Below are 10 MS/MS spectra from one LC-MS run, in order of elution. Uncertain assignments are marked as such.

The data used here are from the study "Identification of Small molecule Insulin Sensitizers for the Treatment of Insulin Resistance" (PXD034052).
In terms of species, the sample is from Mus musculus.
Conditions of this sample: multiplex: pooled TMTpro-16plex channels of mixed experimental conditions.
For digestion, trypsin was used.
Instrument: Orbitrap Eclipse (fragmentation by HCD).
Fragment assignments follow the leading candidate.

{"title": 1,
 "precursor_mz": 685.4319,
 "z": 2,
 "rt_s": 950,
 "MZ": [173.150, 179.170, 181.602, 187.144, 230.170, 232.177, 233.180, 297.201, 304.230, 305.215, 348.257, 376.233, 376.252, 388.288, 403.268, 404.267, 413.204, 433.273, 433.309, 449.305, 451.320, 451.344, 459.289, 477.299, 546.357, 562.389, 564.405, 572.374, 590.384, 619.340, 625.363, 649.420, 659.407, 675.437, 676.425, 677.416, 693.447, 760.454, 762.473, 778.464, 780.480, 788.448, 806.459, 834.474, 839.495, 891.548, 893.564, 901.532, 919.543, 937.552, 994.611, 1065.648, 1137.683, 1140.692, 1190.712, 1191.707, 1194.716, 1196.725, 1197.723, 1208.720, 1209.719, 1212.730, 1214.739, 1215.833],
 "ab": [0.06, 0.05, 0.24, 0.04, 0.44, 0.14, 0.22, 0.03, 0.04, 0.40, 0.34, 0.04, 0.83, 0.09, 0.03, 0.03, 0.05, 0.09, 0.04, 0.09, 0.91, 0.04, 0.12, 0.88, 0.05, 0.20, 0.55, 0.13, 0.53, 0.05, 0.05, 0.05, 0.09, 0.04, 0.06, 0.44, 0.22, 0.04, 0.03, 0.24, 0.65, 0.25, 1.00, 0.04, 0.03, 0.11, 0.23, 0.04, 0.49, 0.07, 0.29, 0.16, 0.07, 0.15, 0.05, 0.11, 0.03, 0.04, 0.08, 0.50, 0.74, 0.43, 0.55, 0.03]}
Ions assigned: whole tag = 305.215, a1 = 348.257, b1 = 376.252, y1-H2O = 433.309, a2 = 449.305, y1 = 451.320, b2-H2O = 459.289, b2 = 477.299, a3 = 562.389, y2 = 564.405, b3-H2O = 572.374, b3 = 590.384, a4 = 649.420, b4-H2O = 659.407, y3-H2O = 675.437, precursor-H2O++ = 676.425, b4 = 677.416, y3 = 693.447, y4-H2O = 762.473, a5 = 778.464, y4 = 780.480, b5-H2O = 788.448, b5 = 806.459, a6 = 891.548, y5 = 893.564, b6-H2O = 901.532, b6 = 919.543, y6 = 994.611
Peptide: [+304.2071]-ATLSEIK[+304.2071] [high, 90%]; else [+304.2071]-ATISEIK[+304.2071] [very low, 5%]
Modified residues: a TMTpro tag on the N-terminus and a TMTpro tag on K7
Calculated mass: 1368.8474 Da
Observed mass: 1368.849 Da

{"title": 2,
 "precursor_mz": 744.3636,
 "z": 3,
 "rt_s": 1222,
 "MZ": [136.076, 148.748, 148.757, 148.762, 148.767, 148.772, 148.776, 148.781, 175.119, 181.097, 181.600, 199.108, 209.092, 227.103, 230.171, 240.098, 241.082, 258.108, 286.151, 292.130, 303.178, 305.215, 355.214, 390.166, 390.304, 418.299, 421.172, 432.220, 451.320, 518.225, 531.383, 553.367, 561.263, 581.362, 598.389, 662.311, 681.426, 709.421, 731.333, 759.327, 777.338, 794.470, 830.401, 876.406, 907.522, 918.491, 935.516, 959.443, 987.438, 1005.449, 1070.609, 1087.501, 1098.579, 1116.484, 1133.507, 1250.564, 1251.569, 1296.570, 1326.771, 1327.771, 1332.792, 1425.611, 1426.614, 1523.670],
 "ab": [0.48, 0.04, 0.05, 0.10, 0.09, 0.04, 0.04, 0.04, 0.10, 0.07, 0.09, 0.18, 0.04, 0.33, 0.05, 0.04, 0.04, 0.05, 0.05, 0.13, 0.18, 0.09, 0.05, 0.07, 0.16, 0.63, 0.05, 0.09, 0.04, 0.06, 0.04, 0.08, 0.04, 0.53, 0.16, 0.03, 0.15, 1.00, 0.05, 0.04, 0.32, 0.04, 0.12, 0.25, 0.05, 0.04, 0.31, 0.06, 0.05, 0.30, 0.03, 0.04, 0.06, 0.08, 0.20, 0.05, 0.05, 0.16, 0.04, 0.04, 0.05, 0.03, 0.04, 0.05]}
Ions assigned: immonium Y = 136.076, y1 = 175.119, internal PE-CO = 199.108, internal PE-H2O = 209.092, internal PE = 227.103, internal QE-H2O = 240.098, internal QE = 258.108, y2-NH3 = 286.151, internal YQ = 292.130, y2 = 303.178, whole tag = 305.215, internal PEY = 390.166, a1 = 390.304, b1 = 418.299, internal EYQ = 421.172, y3 = 432.220, internal YQPE = 518.225, a2 = 553.367, y4 = 561.263, b2 = 581.362, y5 = 662.311, a3 = 681.426, b3 = 709.421, y6-H2O = 759.327, y6 = 777.338, y7 = 876.406, a5 = 907.522, b5-NH3 = 918.491, b5 = 935.516, y8-H2O = 987.438, y8 = 1005.449, b6 = 1098.579, y9-NH3 = 1116.484, y9 = 1133.507, y10 = 1296.570, y11 = 1425.611, y11 M+1 = 1426.614
Peptide: [+304.2071]-LYQPEYQEVS[+27.9949]TEEQR [high, 85%]
Modified residues: a TMTpro tag on the N-terminus and formylation on S10
Calculated mass: 2230.0714 Da
Protein match: Hypoxia up-regulated protein 1 (Hyou1, Q9JKR6)
Observed mass: 2230.069 Da

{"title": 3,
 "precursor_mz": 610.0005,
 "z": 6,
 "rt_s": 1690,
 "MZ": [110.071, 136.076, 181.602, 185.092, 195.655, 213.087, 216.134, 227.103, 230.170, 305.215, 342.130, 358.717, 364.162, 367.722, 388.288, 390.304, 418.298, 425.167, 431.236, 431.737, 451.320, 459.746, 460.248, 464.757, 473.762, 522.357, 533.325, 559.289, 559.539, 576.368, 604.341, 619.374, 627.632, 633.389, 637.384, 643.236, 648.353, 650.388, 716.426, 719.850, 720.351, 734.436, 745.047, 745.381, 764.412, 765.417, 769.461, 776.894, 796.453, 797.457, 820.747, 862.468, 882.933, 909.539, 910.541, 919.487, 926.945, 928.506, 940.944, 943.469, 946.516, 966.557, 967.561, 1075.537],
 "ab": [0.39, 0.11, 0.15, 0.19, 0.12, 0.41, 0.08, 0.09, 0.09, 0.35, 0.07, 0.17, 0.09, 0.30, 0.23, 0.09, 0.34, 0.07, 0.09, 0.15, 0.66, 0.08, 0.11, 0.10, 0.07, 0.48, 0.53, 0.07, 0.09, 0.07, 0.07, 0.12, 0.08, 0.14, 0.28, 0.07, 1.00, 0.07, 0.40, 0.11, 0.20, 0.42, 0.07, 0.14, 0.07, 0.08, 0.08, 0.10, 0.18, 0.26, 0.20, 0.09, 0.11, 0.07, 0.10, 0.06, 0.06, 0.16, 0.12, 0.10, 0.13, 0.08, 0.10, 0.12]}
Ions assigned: -
Peptide: none found
Observed mass: 3653.959 Da

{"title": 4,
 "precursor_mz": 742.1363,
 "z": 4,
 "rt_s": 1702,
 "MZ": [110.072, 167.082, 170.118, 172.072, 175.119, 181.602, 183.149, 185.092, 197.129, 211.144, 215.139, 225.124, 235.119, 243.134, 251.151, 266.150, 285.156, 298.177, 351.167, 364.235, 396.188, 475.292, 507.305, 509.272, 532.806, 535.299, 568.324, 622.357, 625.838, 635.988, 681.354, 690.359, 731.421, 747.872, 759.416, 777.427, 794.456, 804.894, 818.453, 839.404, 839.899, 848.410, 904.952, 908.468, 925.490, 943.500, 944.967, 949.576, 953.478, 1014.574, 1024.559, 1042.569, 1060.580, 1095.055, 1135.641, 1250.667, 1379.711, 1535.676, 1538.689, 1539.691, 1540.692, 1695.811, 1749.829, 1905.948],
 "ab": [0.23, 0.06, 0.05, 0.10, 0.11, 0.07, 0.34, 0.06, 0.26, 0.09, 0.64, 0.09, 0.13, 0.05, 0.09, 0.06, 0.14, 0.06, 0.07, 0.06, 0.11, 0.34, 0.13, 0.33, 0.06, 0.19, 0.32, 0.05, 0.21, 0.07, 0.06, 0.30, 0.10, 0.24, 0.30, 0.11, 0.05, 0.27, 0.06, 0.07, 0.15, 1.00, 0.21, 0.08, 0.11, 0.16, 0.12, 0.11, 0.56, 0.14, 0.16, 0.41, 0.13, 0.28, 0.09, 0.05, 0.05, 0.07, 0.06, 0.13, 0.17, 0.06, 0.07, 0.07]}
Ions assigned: immonium H = 110.072, internal PS-H2O = 167.082, internal GN = 172.072, y1 = 175.119, internal PI-CO = 183.149, internal PS = 185.092, internal VP = 197.129, internal PI = 211.144, a2 = 215.139, b2-H2O = 225.124, internal HP = 235.119, b2 = 243.134, internal LH = 251.151, internal IGN = 285.156, internal PIS = 298.177, internal LLH = 364.235, b4-H2O = 396.188, y5++ = 475.292, b5-H2O = 509.272, y6++ = 532.806, y7++ = 568.324, b6-H2O = 622.357, y8++ = 625.838, y14+++ = 635.988, y9-H2O++ = 681.354, y9++ = 690.359, y10++ = 747.872, b7-H2O = 759.416, b7 = 777.427, y11++ = 804.894, y12-H2O++ = 839.404, y12-NH3++ = 839.899, y12++ = 848.410, y13++ = 904.952, y22+++ = 908.468, b9-H2O = 943.500, y14-NH3++ = 944.967, y5 = 949.576, y14++ = 953.478, b10-H2O = 1042.569, b10 = 1060.580, y17++ = 1095.055, y7 = 1135.641, y8 = 1250.667, y9 = 1379.711, y12 = 1695.811, y14 = 1905.948
Peptide: EIGNLLHPSVPISNDEDADNK[+304.2071]VER [very high, 99%]
Modified residues: a TMTpro tag on K21
Calculated mass: 2964.5113 Da
Protein match: Serine--tRNA ligase, cytoplasmic (Sars1, P26638)
Observed mass: 2964.516 Da

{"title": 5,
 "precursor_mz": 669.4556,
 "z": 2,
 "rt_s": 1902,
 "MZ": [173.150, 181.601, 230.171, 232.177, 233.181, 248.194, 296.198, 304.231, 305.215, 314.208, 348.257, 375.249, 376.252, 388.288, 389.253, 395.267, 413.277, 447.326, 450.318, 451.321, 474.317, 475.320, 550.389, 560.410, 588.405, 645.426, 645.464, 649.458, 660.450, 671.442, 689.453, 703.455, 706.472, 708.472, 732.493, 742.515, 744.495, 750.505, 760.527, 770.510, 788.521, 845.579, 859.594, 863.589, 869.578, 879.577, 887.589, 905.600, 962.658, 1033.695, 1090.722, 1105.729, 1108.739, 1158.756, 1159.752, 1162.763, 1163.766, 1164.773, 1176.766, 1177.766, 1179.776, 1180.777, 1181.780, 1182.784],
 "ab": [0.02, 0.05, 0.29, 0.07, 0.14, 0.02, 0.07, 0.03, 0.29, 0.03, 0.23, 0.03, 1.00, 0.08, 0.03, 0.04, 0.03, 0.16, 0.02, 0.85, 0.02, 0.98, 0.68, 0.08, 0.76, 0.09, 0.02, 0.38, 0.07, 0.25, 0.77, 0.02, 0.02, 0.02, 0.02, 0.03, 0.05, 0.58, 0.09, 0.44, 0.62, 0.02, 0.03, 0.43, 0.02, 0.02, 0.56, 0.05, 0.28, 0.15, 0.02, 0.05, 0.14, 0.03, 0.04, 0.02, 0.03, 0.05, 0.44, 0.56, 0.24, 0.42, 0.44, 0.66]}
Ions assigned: internal VLT-H2O = 296.198, whole tag = 305.215, internal VLT = 314.208, a1 = 348.257, b1 = 376.252, internal VLTV = 413.277, a2 = 447.326, y1 = 451.321, b2 = 475.320, y2 = 550.389, a3 = 560.410, b3 = 588.405, y3 = 649.458, precursor-H2O++ = 660.450, b4-H2O = 671.442, b4 = 689.453, y4-H2O = 732.493, y4 = 750.505, a5 = 760.527, b5-H2O = 770.510, b5 = 788.521, y5-H2O = 845.579, a6 = 859.594, y5 = 863.589, b6-H2O = 869.578, b6 = 887.589, y6 = 962.658
Peptide: [+304.2071]-AVLTVVK[+304.2071] [very high, 99%]
Modified residues: a TMTpro tag on the N-terminus and a TMTpro tag on K7
Calculated mass: 1336.8939 Da
Protein match: PALM2-AKAP2 fusion protein (Pakap, O54931)
Observed mass: 1336.897 Da

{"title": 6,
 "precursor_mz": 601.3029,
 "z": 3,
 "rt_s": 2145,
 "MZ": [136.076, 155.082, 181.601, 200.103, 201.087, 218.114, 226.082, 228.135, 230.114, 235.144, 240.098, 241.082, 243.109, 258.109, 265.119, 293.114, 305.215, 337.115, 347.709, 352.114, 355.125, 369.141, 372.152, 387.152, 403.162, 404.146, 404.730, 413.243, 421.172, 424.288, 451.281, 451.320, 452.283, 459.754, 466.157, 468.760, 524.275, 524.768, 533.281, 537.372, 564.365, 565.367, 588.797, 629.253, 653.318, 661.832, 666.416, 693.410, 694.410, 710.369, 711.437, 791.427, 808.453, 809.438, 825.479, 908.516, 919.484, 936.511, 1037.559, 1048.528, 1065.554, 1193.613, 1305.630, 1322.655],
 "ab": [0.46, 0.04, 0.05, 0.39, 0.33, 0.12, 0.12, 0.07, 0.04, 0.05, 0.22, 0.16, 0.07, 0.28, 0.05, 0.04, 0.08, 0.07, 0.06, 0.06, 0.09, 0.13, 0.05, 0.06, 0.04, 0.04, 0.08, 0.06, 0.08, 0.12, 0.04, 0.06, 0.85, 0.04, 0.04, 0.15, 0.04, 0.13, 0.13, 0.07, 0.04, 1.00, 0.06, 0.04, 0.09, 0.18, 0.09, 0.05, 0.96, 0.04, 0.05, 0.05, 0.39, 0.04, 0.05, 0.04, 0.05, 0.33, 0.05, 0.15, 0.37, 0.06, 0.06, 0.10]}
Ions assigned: immonium Y = 136.076, y2-H2O = 200.103, y2-NH3 = 201.087, y2 = 218.114, internal VQ = 228.135, internal QE-CO = 230.114, internal QE-H2O = 240.098, internal NQ = 243.109, internal QE = 258.109, internal EY-CO = 265.119, internal EY = 293.114, whole tag = 305.215, internal EQE-H2O = 369.141, internal ENQ = 372.152, internal EQE = 387.152, internal QEY-H2O = 403.162, internal QEY = 421.172, a1 = 424.288, b1 = 452.283, a2 = 537.372, b2 = 565.367, a3 = 666.416, b3 = 694.410, b4-NH3 = 791.427, b4 = 808.453, a5 = 908.516, b5-NH3 = 919.484, b5 = 936.511, a6 = 1037.559, b6-NH3 = 1048.528, b6 = 1065.554, b7 = 1193.613, b8-NH3 = 1305.630, b8 = 1322.655
Peptide: [+304.2071]-FLENQEQEYVQA [very high, 99%]
Modified residues: a TMTpro tag on the N-terminus
Calculated mass: 1800.8855 Da
Protein match: Annexin A1 (Anxa1, P10107)
Observed mass: 1800.887 Da

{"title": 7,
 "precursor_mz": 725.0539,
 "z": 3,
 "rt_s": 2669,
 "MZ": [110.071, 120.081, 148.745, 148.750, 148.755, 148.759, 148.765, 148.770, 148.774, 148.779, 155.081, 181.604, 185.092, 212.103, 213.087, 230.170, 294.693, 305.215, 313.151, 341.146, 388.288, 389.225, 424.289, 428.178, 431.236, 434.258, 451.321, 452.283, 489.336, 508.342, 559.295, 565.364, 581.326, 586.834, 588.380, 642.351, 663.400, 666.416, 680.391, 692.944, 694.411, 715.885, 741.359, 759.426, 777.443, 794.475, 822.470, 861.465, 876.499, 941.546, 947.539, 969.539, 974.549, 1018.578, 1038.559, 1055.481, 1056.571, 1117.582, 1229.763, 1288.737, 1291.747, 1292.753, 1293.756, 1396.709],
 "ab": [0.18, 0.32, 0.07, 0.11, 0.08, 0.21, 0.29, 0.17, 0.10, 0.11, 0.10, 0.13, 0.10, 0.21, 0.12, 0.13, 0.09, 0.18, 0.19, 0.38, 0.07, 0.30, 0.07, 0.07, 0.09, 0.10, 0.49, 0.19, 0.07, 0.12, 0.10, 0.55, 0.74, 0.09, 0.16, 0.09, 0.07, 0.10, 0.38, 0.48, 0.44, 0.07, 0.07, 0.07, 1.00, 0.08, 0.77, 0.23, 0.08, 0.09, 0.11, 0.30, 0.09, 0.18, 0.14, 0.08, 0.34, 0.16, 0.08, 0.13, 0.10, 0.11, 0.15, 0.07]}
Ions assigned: immonium F = 120.081, internal PG = 155.081, internal SP = 185.092, internal PGG = 212.103, internal PD = 213.087, whole tag = 305.215, internal PGGE = 341.146, y5++ = 389.225, a1 = 424.289, y1 = 451.321, b1 = 452.283, y2 = 508.342, y9++ = 559.295, y3 = 565.364, b2 = 581.326, a3 = 666.416, y4 = 680.391, b3 = 694.411, y5-H2O = 759.426, y5 = 777.443, a4 = 794.475, b4 = 822.470, a5 = 941.546, b5 = 969.539, b6-H2O = 1038.559, b6 = 1056.571, y9 = 1117.582, b10 = 1396.709
Peptide: [+304.2071]-FEIQFSPGGEPDGGK[+304.2071] [very high, 99%]
Modified residues: a TMTpro tag on the N-terminus and a TMTpro tag on K15
Calculated mass: 2172.1348 Da
Protein match: Unconventional myosin-Ie (Myo1e, E9Q634)
Observed mass: 2172.140 Da

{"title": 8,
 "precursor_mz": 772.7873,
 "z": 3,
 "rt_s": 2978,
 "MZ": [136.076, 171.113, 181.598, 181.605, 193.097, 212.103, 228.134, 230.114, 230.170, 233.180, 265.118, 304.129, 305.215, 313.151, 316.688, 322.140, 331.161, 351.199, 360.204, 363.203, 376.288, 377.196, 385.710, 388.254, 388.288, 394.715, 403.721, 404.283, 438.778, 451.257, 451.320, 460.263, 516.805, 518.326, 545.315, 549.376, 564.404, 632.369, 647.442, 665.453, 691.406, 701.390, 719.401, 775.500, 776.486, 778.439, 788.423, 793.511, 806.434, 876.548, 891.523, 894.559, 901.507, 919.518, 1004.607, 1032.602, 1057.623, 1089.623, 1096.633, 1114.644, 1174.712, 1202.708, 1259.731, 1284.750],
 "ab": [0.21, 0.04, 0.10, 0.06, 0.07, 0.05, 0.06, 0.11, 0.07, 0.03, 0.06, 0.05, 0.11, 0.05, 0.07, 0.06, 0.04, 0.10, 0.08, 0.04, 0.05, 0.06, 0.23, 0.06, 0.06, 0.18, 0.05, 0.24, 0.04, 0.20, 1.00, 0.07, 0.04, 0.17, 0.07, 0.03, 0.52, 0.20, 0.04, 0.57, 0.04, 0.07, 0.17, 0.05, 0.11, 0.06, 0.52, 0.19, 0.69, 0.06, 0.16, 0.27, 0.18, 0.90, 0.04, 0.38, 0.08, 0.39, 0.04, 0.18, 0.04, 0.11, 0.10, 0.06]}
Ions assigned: immonium Y = 136.076, internal IG = 171.113, internal TQ-H2O = 212.103, internal GLG = 228.134, internal TQ = 230.114, internal YT = 265.118, internal GYT-H2O = 304.129, whole tag = 305.215, internal TQT-H2O = 313.151, internal GYT = 322.140, internal TQT = 331.161, a1 = 376.288, y4-H2O++ = 388.254, b1 = 404.283, y5-H2O++ = 438.778, y1 = 451.320, b2 = 518.326, y2 = 564.404, b3 = 632.369, y3-H2O = 647.442, y3 = 665.453, a4 = 691.406, b4-H2O = 701.390, b4 = 719.401, y4-H2O = 775.500, y4-NH3 = 776.486, a5 = 778.439, b5-H2O = 788.423, y4 = 793.511, b5 = 806.434, y5-H2O = 876.548, a6 = 891.523, y5 = 894.559, b6-H2O = 901.507, b6 = 919.518, a7 = 1004.607, b7 = 1032.602, y6 = 1057.623, b8 = 1089.623, y7-H2O = 1096.633, y7 = 1114.644, a9 = 1174.712, b9 = 1202.708, b10 = 1259.731, y9 = 1284.750
Peptide: [+304.2071]-VNNSSLIGLGYTQTLK[+304.2071] [very high, 99%]
Modified residues: a TMTpro tag on the N-terminus and a TMTpro tag on K16
Calculated mass: 2315.3346 Da
Protein match: Non-selective voltage-gated ion channel VDAC1 (Vdac1, Q60932)
Observed mass: 2315.340 Da

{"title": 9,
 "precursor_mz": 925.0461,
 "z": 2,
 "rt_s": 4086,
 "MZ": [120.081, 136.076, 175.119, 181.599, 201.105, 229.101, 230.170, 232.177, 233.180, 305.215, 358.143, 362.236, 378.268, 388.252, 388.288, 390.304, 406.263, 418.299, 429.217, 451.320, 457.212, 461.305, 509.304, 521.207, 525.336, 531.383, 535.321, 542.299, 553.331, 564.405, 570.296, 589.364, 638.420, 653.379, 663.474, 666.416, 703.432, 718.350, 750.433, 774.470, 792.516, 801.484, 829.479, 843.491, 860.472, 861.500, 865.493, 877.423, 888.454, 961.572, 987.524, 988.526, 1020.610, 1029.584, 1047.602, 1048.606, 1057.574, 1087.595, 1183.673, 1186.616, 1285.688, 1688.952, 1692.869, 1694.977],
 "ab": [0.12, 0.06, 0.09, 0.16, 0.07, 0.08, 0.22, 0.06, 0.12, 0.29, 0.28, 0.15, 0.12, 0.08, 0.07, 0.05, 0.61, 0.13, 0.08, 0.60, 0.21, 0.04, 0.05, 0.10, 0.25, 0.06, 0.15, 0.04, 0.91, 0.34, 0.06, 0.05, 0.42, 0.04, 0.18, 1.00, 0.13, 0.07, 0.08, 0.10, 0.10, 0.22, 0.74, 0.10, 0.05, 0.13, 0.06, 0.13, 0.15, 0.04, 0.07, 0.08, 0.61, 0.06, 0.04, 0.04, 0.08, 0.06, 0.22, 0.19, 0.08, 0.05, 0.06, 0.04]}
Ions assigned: immonium F = 120.081, immonium Y = 136.076, internal PM-CO = 201.105, internal PM = 229.101, whole tag = 305.215, internal PME = 358.143, a1 = 378.268, b1 = 406.263, y1 = 451.320, internal PMEV = 457.212, internal YPME = 521.207, a2 = 525.336, b2-H2O = 535.321, b2 = 553.331, y2 = 564.405, internal PMEVL = 570.296, a3 = 638.420, y3 = 663.474, b3 = 666.416, y4 = 792.516, a4 = 801.484, b4 = 829.479, y6 = 1020.610, a6 = 1029.584, b6 = 1057.574, y7 = 1183.673, b7 = 1186.616, b8 = 1285.688
Peptide: [+304.2071]-TFIYPMEVLK[+304.2071] [very high, 99%]
Modified residues: a TMTpro tag on the N-terminus and a TMTpro tag on K10
Calculated mass: 1848.0716 Da
Protein match: Mitochondrial adenyl nucleotide antiporter SLC25A24 (Slc25a24, Q8BMD8)
Observed mass: 1848.078 Da

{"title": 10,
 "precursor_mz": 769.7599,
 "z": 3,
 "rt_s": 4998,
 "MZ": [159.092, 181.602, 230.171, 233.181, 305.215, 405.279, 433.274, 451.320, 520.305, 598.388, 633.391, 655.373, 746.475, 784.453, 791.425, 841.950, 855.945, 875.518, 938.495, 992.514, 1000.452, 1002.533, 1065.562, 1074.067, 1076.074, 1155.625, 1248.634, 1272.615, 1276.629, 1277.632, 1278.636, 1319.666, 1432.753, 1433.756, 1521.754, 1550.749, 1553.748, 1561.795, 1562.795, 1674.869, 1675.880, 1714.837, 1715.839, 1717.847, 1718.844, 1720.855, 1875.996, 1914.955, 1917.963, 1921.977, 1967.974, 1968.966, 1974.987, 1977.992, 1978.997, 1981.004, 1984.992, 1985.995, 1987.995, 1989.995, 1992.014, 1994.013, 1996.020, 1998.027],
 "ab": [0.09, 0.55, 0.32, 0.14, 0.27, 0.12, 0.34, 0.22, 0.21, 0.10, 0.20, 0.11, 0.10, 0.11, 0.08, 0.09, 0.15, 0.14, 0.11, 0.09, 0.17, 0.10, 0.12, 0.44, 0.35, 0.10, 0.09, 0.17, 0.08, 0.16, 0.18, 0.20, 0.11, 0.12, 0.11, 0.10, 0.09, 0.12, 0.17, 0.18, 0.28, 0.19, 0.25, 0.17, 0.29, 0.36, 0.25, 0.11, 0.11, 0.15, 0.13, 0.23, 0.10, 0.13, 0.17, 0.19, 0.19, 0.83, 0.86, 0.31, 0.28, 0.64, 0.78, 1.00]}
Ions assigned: immonium W = 159.092, whole tag = 305.215, a1 = 405.279, b1 = 433.274, y1 = 451.320, b2 = 520.305, y2 = 598.388, b3 = 633.391, b4 = 746.475, b5 = 875.518, y5 = 992.514, y7 = 1248.634, y8 = 1319.666, y9 = 1432.753, y9 M+1 = 1433.756, y10 = 1561.795, y10 M+1 = 1562.795, y11 = 1674.869, y11 M+1 = 1675.880
Peptide: [+304.2071]-QSILELAQQWGEFK[+304.2071] plus a sodium ion in place of a proton (+21.982 Da), site not determined [high, 90%]
Protein match: Branched-chain-amino-acid aminotransferase, cytosolic (Bcat1, P24288)
Observed mass: 2306.258 Da